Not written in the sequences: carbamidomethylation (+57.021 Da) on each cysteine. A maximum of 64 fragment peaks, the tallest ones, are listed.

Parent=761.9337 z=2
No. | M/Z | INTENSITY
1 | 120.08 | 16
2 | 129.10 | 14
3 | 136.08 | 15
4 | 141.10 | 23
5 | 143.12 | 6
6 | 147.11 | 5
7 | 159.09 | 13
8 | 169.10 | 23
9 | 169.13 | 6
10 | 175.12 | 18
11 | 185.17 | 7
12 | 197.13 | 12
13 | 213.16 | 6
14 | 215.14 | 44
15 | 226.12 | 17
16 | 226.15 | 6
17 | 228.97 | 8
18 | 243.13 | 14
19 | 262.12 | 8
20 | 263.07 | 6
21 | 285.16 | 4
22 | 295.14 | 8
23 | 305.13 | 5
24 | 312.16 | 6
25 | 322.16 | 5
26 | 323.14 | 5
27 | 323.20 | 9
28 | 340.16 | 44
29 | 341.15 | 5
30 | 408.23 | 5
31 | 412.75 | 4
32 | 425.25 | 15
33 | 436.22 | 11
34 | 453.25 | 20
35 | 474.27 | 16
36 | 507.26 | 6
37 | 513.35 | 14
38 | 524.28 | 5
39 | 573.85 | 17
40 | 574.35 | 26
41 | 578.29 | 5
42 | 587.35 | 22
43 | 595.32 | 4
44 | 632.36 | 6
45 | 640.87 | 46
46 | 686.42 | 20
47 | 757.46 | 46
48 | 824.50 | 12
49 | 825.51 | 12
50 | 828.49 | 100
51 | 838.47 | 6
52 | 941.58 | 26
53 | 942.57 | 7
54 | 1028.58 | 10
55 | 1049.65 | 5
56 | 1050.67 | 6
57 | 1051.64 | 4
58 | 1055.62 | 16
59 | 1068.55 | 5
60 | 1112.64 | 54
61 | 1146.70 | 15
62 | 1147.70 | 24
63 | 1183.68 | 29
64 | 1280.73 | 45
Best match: EIPAGNIAAVLGLER [confident]
Formula: C67H115N19O21
Calculated monoisotopic mass: 1521.8515 Da
Mass error: +0.9 ppm
Peptide ends: one end was not made by the enzyme
Order not fixed by the main ion series: E1-I2, G12-E14
Assignments: 141.10 PA-CO internal, 169.10 PA internal, 175.12 y1, 185.17 VL-CO internal, 213.16 VL internal, 215.14 a2, 226.12 PAG internal, 243.13 b2, 285.16 GNI internal, 340.16 PAGN internal, 453.25 PAGNI internal, 474.27 y4, 524.28 PAGNIA internal, 587.35 y5, 632.36 y13-NH3(2+), 640.87 y13(2+), 686.42 y6, 757.46 y7, 828.49 y8, 941.58 y9, 1055.62 y10, 1112.64 y11, 1183.68 y12, 1280.73 y13

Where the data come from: Conditions of this sample: organism: Metallosphaera javensis; material: whole cells; treatment: none (host monoculture). Digestion was done with trypsin. Measured on Orbitrap Exploris 480 (HCD).